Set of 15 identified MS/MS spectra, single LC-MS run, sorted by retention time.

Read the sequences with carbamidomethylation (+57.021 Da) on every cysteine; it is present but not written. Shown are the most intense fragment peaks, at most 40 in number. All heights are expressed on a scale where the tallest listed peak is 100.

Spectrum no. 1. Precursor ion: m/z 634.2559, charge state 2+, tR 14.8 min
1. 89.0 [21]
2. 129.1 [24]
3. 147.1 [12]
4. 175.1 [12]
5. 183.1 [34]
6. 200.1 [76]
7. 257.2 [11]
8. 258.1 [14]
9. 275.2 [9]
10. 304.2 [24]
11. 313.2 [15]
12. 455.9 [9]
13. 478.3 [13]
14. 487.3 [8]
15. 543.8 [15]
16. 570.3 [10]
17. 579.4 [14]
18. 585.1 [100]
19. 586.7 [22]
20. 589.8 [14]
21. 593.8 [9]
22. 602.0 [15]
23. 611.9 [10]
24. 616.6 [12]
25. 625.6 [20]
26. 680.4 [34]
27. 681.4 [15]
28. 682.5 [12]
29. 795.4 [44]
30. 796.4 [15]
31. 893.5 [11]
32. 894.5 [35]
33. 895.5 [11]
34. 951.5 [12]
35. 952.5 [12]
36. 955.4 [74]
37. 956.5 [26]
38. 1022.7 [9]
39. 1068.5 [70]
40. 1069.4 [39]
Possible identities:
* AQLCDTCDER	99%
Formula: C47H78N16O21S2; Taxon: Toxoplasma gondii
Marked peaks: 175.1 y1, 183.1 b2-17, 200.1 b2, 304.2 y2, 313.2 b3, 478.3 y7^2+, 570.3 b5-18, 579.4 y4, 589.8 y9-18^2+, 625.6 parent-18^2+, 680.4 y5, 681.4 y5 M+1, 795.4 y6, 796.4 y6 M+1, 955.4 y7, 956.5 y7 M+1, 1068.5 y8, 1069.4 y8 M+1

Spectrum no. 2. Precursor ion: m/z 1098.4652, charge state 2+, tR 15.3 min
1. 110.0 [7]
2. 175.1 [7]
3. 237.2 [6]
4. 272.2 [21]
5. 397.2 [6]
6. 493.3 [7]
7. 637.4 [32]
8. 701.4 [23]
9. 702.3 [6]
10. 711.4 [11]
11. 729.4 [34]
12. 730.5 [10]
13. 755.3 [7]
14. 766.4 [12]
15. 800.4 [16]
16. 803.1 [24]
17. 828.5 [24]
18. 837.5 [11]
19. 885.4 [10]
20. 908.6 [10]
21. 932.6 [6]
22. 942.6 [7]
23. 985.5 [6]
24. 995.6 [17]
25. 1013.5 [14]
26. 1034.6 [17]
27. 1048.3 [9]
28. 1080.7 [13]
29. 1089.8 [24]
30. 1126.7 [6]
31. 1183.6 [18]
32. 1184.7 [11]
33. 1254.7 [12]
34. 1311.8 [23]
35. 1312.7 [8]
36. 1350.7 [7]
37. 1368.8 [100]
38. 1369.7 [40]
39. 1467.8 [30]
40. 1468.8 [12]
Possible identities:
* TSGSSGDHVGGAGMSAAEGSGSSSR	99%
Formula: C82H134N30O39S; Taxon: Toxoplasma gondii
Marked peaks: 175.1 y1, 493.3 y5, 637.4 y7, 701.4 a8, 711.4 b8-18, 729.4 b8, 730.5 b8 M+1, 766.4 y8, 800.4 a9, 803.1 y18^2+, 828.5 b9, 837.5 y9, 885.4 b10, 908.6 y10, 932.6 y21^2+, 942.6 b11, 985.5 a12, 995.6 y11, 1013.5 b12, 1048.3 y24^2+, 1089.8 parent-18^2+, 1126.7 y12, 1183.6 y13, 1184.7 y13 M+1, 1254.7 y14, 1311.8 y15, 1312.7 y15 M+1, 1350.7 y16-18, 1368.8 y16, 1369.7 y16 M+1, 1467.8 y17, 1468.8 y17 M+1

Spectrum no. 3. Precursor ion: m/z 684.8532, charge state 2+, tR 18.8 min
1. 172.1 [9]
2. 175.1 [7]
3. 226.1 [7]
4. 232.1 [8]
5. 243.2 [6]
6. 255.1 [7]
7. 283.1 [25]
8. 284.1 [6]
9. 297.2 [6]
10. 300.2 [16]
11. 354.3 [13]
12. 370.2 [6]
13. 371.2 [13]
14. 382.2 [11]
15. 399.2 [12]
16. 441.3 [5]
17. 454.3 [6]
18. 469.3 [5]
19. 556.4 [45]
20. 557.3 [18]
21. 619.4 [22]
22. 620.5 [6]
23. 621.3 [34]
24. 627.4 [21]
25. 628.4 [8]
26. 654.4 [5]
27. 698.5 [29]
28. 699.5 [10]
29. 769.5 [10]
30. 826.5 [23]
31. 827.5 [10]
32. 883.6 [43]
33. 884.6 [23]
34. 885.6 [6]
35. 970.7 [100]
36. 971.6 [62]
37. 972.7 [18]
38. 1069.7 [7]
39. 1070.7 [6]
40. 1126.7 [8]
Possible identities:
* GNAGVSGGAAAPGAVGR	99%
Formula: C55H93N21O20; Taxon: Toxoplasma gondii
Marked peaks: 172.1 b2, 175.1 y1, 226.1 b3-17, 232.1 y2, 243.2 b3, 283.1 b4-17, 300.2 b4, 371.2 a5, 382.2 b5-17, 399.2 b5, 441.3 y5-18, 469.3 b6-17, 556.4 y6, 557.3 y6 M+1, 627.4 y7, 628.4 y7 M+1, 654.4 b9-17, 698.5 y8, 699.5 y8 M+1, 769.5 y9, 826.5 y10, 827.5 y10 M+1, 883.6 y11, 884.6 y11 M+1, 970.7 y12, 971.6 y12 M+1, 1069.7 y13, 1126.7 y14

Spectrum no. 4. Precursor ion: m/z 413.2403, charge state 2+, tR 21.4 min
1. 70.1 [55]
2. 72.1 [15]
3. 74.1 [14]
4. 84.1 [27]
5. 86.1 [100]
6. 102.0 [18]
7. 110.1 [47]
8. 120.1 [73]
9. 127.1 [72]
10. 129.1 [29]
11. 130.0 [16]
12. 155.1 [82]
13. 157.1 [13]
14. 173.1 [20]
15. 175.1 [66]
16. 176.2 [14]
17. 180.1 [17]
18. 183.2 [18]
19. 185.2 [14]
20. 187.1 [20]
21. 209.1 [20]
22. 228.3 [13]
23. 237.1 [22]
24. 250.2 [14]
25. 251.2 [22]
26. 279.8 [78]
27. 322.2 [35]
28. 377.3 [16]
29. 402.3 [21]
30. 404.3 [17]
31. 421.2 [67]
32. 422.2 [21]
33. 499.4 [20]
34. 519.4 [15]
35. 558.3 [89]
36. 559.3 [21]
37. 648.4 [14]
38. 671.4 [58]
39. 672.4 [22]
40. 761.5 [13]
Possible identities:
* GPLHVFR	99%
Formula: C39H60N12O8; Taxon: Toxoplasma gondii
Marked peaks: 70.1 P immonium, 72.1 V immonium, 86.1 L/I immonium, 110.1 H immonium, 120.1 F immonium, 127.1 a2, 155.1 b2, 157.1 y1-18, 175.1 y1, 250.2 b3-18, 279.8 y4^2+, 322.2 y2, 404.3 parent-18^2+, 421.2 y3, 422.2 y3 M+1, 558.3 y4, 559.3 y4 M+1, 671.4 y5, 672.4 y5 M+1

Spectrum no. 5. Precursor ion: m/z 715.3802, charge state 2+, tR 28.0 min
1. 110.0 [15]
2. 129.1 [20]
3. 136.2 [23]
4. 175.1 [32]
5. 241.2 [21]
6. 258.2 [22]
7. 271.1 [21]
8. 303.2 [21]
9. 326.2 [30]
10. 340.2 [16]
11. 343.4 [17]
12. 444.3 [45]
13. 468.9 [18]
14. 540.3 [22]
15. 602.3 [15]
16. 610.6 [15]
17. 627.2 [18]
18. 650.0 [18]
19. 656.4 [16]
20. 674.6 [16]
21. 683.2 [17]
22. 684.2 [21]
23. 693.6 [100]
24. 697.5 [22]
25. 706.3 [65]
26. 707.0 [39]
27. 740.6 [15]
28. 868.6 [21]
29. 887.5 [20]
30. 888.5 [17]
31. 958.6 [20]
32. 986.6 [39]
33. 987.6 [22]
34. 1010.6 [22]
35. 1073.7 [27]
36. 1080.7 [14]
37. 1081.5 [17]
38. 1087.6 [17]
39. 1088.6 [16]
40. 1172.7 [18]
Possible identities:
* TRVWGSVAETPAR	99%
Formula: C62H100N20O19; Taxon: Toxoplasma gondii
Marked peaks: 175.1 y1, 241.2 b2-17, 258.2 b2, 326.2 y3-17, 340.2 b3-17, 343.4 y3, 444.3 y4, 706.3 parent-18^2+, 887.5 y9, 958.6 a9, 986.6 b9, 987.6 b9 M+1, 1073.7 y10, 1087.6 b10, 1172.7 y11

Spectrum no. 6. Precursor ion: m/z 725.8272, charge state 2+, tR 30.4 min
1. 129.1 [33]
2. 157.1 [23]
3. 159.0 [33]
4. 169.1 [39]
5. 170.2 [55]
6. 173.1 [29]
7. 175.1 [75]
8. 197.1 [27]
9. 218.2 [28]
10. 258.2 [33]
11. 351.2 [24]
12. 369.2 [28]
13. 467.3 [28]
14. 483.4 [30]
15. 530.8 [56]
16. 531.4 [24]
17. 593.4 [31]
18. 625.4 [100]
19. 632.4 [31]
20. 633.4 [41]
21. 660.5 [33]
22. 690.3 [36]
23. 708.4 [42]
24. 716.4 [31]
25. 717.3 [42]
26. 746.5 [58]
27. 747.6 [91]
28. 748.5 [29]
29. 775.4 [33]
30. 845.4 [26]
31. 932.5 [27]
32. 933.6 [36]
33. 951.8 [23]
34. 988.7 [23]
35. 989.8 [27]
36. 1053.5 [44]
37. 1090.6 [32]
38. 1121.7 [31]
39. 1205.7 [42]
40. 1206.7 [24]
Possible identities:
* NMDDSIDDEKLR	90%
Formula: C57H95N17O25S; Taxon: Toxoplasma gondii
Marked peaks: 157.1 y1-18, 175.1 y1, 218.2 a2, 660.5 y5, 716.4 parent-18^2+, 775.4 y6, 1090.6 y9, 1205.7 y10, 1206.7 y10 M+1

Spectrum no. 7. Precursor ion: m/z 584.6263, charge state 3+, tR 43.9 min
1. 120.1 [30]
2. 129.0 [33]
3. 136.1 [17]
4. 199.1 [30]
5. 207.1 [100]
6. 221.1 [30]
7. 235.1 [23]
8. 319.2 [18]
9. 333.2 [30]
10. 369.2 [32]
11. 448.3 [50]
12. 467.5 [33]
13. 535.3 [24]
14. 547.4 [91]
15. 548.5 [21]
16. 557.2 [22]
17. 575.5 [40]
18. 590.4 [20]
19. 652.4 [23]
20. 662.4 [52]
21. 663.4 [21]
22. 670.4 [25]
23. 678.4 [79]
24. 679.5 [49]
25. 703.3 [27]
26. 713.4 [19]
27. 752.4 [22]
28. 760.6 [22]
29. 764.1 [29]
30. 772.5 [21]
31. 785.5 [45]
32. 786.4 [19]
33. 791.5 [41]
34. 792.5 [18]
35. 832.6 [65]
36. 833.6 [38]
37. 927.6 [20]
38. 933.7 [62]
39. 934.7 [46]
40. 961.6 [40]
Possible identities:
* TFKPTQEEIMVDSAR	99%
Formula: C75H122N20O26S; Taxon: Toxoplasma gondii
Marked peaks: 120.1 F immonium, 221.1 a2, 333.2 y3, 448.3 y4, 547.4 y5, 548.5 y5 M+1, 575.5 b5, 678.4 y6, 752.4 y13^2+, 791.5 y7, 792.5 y7 M+1, 832.6 b7, 833.6 b7 M+1, 961.6 b8

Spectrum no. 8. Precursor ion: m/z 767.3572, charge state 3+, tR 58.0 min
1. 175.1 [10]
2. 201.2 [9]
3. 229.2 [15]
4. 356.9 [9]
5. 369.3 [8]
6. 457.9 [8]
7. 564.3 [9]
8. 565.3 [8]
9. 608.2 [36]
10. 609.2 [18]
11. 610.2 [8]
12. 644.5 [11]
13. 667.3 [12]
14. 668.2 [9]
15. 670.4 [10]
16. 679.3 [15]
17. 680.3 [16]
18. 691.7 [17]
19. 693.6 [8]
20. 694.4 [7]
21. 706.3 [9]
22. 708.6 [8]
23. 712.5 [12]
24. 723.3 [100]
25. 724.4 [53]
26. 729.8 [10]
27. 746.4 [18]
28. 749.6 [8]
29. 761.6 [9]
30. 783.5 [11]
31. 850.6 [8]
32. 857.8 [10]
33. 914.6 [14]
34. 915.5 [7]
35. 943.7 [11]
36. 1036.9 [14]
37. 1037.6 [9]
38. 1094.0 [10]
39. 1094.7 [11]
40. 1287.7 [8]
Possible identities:
* IDADGDGKLSEADVMAFM(+15.99)KDR	98%
Formula: C95H154N26O36S2; Taxon: Toxoplasma gondii
Marked peaks: 175.1 y1, 201.2 a2, 229.2 b2, 356.9 y5^2+, 457.9 y7^2+, 644.5 b13^2+ or b7, 691.7 y19^3+, 708.6 y12^2+, 712.5 y5, 729.8 y20^3+, 761.6 parent-18^3+, 783.5 y6, 857.8 y15^2+, 914.6 y7, 915.5 y7 M+1, 943.7 y17^2+, 1036.9 y19^2+, 1094.0 y20^2+, 1287.7 b13

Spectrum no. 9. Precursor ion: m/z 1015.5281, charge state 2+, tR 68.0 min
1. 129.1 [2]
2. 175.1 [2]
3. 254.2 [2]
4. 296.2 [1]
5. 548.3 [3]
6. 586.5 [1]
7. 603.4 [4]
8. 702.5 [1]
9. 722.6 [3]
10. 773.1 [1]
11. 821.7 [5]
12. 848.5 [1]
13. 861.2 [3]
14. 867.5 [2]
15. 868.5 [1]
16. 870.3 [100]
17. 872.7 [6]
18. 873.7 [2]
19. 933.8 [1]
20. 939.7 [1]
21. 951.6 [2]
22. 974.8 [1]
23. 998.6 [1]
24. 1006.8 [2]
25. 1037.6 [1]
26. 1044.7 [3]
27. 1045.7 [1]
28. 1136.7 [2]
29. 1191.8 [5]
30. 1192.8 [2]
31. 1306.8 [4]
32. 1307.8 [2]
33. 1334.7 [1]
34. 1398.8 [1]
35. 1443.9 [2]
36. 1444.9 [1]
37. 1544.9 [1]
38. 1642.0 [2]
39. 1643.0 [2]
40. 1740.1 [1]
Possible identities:
* YKPPTHDFGDAVVPFIAR	99%
Formula: C96H140N24O25; Taxon: Toxoplasma gondii
Marked peaks: 175.1 y1, 603.4 y5, 702.5 y6, 722.6 y13^2+, 861.2 y16-18^2+, 870.3 y16^2+, 872.7 y8, 873.7 y8 M+1, 1006.8 parent-18^2+, 1044.7 y10, 1045.7 y10 M+1, 1191.8 y11, 1192.8 y11 M+1, 1306.8 y12, 1307.8 y12 M+1, 1443.9 y13, 1444.9 y13 M+1, 1642.0 y15, 1643.0 y15 M+1

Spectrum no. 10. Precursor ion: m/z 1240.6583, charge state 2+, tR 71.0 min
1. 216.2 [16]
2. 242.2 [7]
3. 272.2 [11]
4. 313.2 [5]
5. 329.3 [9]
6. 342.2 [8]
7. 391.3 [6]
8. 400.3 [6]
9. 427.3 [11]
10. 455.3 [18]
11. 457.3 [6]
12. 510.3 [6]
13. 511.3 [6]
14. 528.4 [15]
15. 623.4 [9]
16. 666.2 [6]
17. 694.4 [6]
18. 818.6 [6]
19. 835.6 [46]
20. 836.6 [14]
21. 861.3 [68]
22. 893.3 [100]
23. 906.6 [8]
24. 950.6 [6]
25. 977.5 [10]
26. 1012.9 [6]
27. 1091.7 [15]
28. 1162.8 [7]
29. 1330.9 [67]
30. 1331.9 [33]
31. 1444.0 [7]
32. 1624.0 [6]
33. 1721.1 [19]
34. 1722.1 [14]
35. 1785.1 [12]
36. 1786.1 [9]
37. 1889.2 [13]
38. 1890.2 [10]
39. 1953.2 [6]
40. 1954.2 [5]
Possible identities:
* SQLQAPAPPM(+15.99)IPAAGGAAPPLQQPR	98%
Formula: C109H178N32O32S; Taxon: Toxoplasma gondii
Marked peaks: 216.2 b2, 272.2 y2, 329.3 b3, 400.3 y3, 457.3 b4, 528.4 b5 or y4, 623.4 y5-18, 666.2 y14^2+, 818.6 y7-17, 835.6 y7, 836.6 y7 M+1, 893.3 y18^2+, 906.6 y8, 977.5 y20^2+ or y9, 1012.9 y21^2+, 1091.7 y11, 1162.8 y12, 1330.9 y14, 1331.9 y14 M+1, 1444.0 y15, 1785.1 y18, 1786.1 y18 M+1

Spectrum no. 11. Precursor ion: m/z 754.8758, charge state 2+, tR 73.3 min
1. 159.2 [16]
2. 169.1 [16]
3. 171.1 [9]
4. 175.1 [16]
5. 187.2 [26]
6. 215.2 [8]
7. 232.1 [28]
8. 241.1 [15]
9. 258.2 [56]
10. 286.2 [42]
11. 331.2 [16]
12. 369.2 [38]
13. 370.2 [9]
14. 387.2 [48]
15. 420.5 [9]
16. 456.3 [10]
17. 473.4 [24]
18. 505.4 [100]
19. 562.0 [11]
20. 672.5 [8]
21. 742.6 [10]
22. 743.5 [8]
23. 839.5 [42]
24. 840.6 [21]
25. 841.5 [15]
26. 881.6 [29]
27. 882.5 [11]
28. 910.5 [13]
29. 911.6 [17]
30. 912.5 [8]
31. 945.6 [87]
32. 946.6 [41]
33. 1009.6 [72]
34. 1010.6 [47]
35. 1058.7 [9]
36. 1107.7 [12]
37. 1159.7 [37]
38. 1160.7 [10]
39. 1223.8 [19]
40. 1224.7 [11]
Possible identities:
* WVTLPGCM(+15.99)M(+15.99)LIR	90%
Formula: C66H109N17O17S3; Taxon: Toxoplasma gondii
Marked peaks: 175.1 y1, 258.2 a2, 286.2 b2, 369.2 b3-18, 370.2 b3-18 M+1, 387.2 b3, 505.4 y8^2+, 562.0 y9^2+, 1009.6 y8, 1010.6 y8 M+1, 1223.8 y10, 1224.7 y10 M+1

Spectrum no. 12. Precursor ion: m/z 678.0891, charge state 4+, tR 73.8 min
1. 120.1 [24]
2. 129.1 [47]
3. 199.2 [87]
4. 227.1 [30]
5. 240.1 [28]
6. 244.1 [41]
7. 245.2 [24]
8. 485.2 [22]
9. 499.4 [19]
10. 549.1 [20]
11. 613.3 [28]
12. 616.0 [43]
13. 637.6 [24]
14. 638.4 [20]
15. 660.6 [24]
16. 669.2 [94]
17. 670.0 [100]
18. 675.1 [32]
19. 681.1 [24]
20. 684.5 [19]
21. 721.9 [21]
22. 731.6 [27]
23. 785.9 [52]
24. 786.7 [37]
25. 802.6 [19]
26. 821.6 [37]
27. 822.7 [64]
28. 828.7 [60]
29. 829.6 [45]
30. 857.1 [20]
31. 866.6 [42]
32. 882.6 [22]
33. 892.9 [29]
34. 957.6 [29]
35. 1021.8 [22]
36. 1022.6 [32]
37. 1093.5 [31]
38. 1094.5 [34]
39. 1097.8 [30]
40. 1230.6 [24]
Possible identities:
* LIEEALKEAAAGAIVHASDNGDEETR	90%
Formula: C113H185N33O44; Taxon: Toxoplasma gondii
Marked peaks: 199.2 a2, 227.1 b2, 485.2 b4, 499.4 b9^2+ or y14-18^3+, 616.0 y11^2+, 638.4 y19^3+, 681.1 y20^3+, 721.9 y13^2+, 731.6 b15-18^2+, 785.9 y15^2+, 821.6 y16^2+, 828.7 y24^3+, 857.1 y17^2+, 892.9 y18^2+, 1022.6 y9, 1093.5 y10, 1230.6 y11

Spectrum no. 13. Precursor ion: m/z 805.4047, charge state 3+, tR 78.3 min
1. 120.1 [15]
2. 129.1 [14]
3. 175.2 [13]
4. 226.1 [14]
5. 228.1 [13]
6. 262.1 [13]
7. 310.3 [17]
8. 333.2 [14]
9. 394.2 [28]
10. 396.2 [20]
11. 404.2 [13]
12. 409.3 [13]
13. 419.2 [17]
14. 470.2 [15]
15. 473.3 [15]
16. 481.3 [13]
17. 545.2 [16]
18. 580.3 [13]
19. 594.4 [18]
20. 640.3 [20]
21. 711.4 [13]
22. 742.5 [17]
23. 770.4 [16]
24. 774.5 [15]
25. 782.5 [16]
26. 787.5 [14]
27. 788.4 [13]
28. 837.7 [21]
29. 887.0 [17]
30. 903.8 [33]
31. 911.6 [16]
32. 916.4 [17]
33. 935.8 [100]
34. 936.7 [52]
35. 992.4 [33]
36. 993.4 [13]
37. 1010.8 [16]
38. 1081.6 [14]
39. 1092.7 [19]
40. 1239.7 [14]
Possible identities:
* STGSVLPVSEAM(+15.99)SAAVEAAAVASHR	99%
Formula: C100H168N30O37S; Taxon: Toxoplasma gondii
Marked peaks: 175.2 y1, 228.1 b3-18, 333.2 b4, 404.2 a5, 470.2 y4, 545.2 b6, 640.3 y6, 711.4 y7, 782.5 y8, 837.7 y17^2+, 887.0 y18^2+, 911.6 y9, 935.8 y19^2+, 992.4 y20^2+, 1010.8 y10, 1081.6 y11, 1239.7 y13

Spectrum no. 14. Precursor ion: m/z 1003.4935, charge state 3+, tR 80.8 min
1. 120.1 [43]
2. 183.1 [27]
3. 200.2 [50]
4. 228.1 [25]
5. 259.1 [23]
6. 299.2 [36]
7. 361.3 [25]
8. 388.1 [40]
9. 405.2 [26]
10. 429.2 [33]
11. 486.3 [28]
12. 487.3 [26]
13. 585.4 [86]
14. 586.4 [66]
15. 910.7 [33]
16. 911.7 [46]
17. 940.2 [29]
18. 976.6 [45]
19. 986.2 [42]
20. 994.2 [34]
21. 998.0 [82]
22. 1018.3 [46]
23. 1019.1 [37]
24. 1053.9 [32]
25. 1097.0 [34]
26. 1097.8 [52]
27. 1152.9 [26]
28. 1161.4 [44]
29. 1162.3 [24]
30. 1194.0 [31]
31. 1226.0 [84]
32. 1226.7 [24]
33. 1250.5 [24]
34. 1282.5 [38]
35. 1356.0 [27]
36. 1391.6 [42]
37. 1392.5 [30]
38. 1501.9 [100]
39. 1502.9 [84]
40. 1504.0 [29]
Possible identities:
* QVAFLEQSAGVAEQANTELRNEM(+15.99)DTLK	90%
Formula: C126H206N36O47S; Taxon: Toxoplasma gondii
Marked peaks: 120.1 F immonium, 200.2 a2, 228.1 b2, 299.2 b3, 361.3 y3, 429.2 b4-17, 940.2 y16^2+, 994.2 b19^2+, 1018.3 y18^2+, 1053.9 y19^2+, 1097.0 y20^2+, 1161.4 y21^2+, 1194.0 b22^2+, 1226.0 y22^2+, 1282.5 y23^2+, 1356.0 y24^2+, 1391.6 y25^2+

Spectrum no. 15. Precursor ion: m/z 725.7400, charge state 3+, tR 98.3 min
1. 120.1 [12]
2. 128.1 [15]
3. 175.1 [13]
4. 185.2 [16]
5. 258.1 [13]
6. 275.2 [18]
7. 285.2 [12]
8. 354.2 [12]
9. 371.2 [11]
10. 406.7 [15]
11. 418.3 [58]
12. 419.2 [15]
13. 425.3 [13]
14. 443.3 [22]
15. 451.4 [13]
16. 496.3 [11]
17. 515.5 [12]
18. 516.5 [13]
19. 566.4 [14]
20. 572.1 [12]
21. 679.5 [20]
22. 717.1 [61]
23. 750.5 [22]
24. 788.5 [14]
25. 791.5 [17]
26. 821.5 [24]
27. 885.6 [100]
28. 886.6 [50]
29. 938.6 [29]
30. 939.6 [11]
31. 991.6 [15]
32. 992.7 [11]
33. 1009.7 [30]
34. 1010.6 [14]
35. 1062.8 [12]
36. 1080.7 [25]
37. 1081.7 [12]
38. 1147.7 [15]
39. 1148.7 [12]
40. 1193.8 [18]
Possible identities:
* IVPATSTATTVAAGLAALEVYR	90%
Formula: C97H163N25O31; Taxon: Toxoplasma gondii
Marked peaks: 175.1 y1, 185.2 a2, 285.2 b6^2+, 371.2 b8^2+, 496.3 y9^2+, 566.4 y4, 679.5 y5, 750.5 y6, 821.5 y7, 991.6 y9, 992.7 y9 M+1, 1062.8 y10

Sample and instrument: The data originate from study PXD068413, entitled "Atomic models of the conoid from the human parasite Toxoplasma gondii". This sample is of Toxoplasma gondii origin. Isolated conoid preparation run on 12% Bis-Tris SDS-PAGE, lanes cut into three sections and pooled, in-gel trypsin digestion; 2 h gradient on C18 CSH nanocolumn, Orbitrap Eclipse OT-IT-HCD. Digest: trypsin. Instrument: Orbitrap Eclipse. Fragment m/z values are accurate only to about 0.5.